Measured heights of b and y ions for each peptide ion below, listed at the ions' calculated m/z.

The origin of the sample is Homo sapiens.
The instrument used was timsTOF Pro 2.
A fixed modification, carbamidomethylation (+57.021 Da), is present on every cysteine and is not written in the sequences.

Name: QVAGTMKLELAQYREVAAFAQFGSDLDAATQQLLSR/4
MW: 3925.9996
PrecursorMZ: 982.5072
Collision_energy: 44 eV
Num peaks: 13
375.2350 65 y3
488.3191 50 y4
588.2810 44 b6
608.3383 100 y11(2+)
744.4363 33 y6
916.5211 27 y8
987.5582 26 y9
1102.5851 13 y10
1153.6017 31 b21(2+)
1215.6692 13 y11
1255.6466 46 b23(2+)
1356.6761 28 b25(2+)
1474.7496 27 y14

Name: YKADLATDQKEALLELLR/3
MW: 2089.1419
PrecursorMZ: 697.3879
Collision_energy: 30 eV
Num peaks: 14
292.1656 21 b2
363.2027 23 b3
401.2871 62 y3
530.3297 70 y4
542.8398 96 y9(2+)
606.8691 19 y10(2+)
643.4138 19 y5
750.4250 79 y13(2+)
827.5349 19 y7
845.4384 87 b15(2+)
864.4805 42 y15(2+)
878.4254 94 b8
899.9991 100 y16(2+)
956.5775 19 y8

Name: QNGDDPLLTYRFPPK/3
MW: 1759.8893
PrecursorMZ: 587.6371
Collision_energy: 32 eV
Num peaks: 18
322.6976 36 y5(2+)
341.2183 53 y3
415.1572 86 b4
454.7531 16 y7(2+)
488.2867 14 y4
511.2951 83 y8(2+)
530.1841 30 b5
616.3635 16 y10(2+)
627.2369 44 b6
637.3122 100 b11(2+)
644.3879 69 y5
673.8770 90 y11(2+)
731.3904 80 y12(2+)
759.9012 64 y13(2+)
807.4512 31 y6
908.4988 61 y7
1021.5829 31 y8
1231.7197 39 y10

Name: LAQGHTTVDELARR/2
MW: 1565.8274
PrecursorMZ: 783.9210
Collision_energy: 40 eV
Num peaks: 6
331.2201 62 y2
507.2674 69 b5
608.3151 100 b6
644.3839 58 y5
923.4581 49 b9
1392.7230 47 b13

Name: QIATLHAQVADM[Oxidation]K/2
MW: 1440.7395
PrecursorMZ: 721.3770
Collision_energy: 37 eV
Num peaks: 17
242.1499 73 b2
294.1482 84 y2
313.1870 27 b3
409.1751 84 y3
414.2347 23 b4
480.2122 23 y4
579.2807 73 y5
664.3777 100 b6
735.4148 30 b7
778.3763 55 y7
915.4353 30 y8
962.5418 77 b9
1028.5193 50 y9
1033.5789 55 b10
1129.5670 23 y10
1148.6058 57 b11
1200.6041 48 y11

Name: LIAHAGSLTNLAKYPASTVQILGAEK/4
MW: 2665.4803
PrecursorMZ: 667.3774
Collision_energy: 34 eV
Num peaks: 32
347.1925 27 y3
382.2267 12 b8(2+)
404.2140 38 y4
429.2582 26 y8(2+)
435.2714 28 b4
489.7720 46 b10(2+)
506.3085 54 b5
517.2980 100 y5
546.3140 96 b11(2+)
563.3300 27 b6
581.8326 25 b12(2+)
630.3821 42 y6
645.8801 71 b13(2+)
650.3621 25 b7
688.8746 34 y13(2+)
727.4117 61 b14(2+)
758.4407 71 y7
763.4461 13 b8
775.9381 13 b15(2+)
811.4567 14 b16(2+)
854.9727 39 b17(2+)
857.5091 26 y8
864.4938 24 b9
905.4965 27 b18(2+)
978.5367 14 b10
1045.5887 36 y10
1091.6207 15 b11
1116.6154 24 y22(2+)
1116.6260 33 y11
1162.6578 32 b12
1213.6787 31 y12
1453.8162 52 b14

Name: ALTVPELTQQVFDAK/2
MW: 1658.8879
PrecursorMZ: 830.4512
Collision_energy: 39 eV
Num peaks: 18
185.1284 40 b2
286.1761 60 b3
333.1768 24 y3
385.2445 26 b4
480.2453 50 y4
482.2973 15 b5
579.3137 28 y5
611.3399 22 b6
707.3723 17 y6
724.4240 16 b7
835.4308 28 y7
936.4785 10 y8
1049.5626 17 y9
1178.6052 25 y10
1180.6572 17 b11
1275.6580 100 y11
1374.7263 23 y12
1475.7740 13 y13

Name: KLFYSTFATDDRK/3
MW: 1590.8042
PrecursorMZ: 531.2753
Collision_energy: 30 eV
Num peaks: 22
303.2139 27 y2
317.6614 16 y5(2+)
353.1799 41 y6(2+)
389.2547 7 b3
418.2408 60 y3
426.7141 48 y7(2+)
520.7540 16 y9(2+)
533.2678 29 y4
552.3181 7 b4
634.3155 90 y5
639.3501 14 b5
645.3061 7 b11(2+)
675.8199 29 y11(2+)
705.3526 100 y6
723.3566 14 b12(2+)
740.3978 24 b6
852.4210 8 y7
887.4662 28 b7
953.4687 35 y8
1040.5007 17 y9
1203.5641 7 y10
1350.6324 7 y11

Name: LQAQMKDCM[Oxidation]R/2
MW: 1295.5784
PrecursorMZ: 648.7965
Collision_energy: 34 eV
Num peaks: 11
242.1499 100 b2
313.1870 90 b3
441.2456 48 b4
482.1850 61 y3
597.2119 46 y4
700.3810 20 b6
725.3069 34 y5
815.4080 62 b7
856.3474 90 y6
984.4059 36 y7
1055.4431 74 y8

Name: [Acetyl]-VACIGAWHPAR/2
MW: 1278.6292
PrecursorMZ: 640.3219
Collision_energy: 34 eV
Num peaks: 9
343.2088 55 y3
480.2677 88 y4
614.2966 11 b6
666.3470 73 y5
737.3842 77 y6
794.4056 100 y7
907.4897 13 y8
1067.5204 47 y9
1138.5575 47 y10

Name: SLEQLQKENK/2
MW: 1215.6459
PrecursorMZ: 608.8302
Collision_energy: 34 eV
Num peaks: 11
261.1557 32 y2
390.1983 80 y3
458.2245 48 b4
518.2933 100 y4
571.3086 44 b5
646.3519 52 y5
759.4359 23 y6
827.4622 45 b7
887.4945 80 y7
1016.5371 80 y8
1070.5476 22 b9

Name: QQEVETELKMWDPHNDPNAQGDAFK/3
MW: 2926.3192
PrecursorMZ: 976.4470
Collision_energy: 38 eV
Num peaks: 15
386.1670 21 b3
485.2354 43 b4
614.2780 22 b5
657.2971 22 y12(2+)
705.8235 100 y13(2+)
715.3257 19 b6
947.4581 9 y9
990.9415 34 b16(2+)
1039.4678 34 b17(2+)
1062.4851 26 y10
1157.5315 11 y20(2+)
1176.5280 9 y11
1222.0527 9 y21(2+)
1410.6396 26 y13
1517.6941 60 b12

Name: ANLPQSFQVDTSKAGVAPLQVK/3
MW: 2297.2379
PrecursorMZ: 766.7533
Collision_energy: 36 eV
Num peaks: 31
186.0873 48 b2
299.1714 72 b3
374.2398 63 y3
505.8215 30 y10(2+)
524.2827 42 b5
584.3766 100 y5
599.8613 57 y12(2+)
611.3148 47 b6
655.4138 33 y6
657.3748 12 y13(2+)
706.9090 60 y14(2+)
708.8595 55 b13(2+)
744.3781 12 b14(2+)
758.3832 39 b7
770.9383 76 y15(2+)
811.5036 24 y8
844.4725 84 y16(2+)
857.9416 30 b17(2+)
882.5407 28 y9
887.9885 49 y17(2+)
952.0178 48 y18(2+)
985.5101 45 b9
1000.5442 90 y19(2+)
1010.6357 24 y10
1057.0862 31 y20(2+)
1097.6677 12 y11
1198.7155 14 y12
1313.7423 35 y13
1412.8108 12 y14
1416.7118 33 b13
1540.8694 66 y15

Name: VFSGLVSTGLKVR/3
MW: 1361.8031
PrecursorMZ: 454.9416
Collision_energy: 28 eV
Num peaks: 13
247.1441 17 b2
274.1874 64 y2
337.2214 33 y6(2+)
380.7374 17 y7(2+)
402.2823 70 y3
430.2716 70 y8(2+)
515.3244 36 y10(2+)
515.3664 15 y4
572.3879 77 y5
673.4355 35 y6
760.4676 92 y7
859.5359 100 y8
1029.6415 33 y10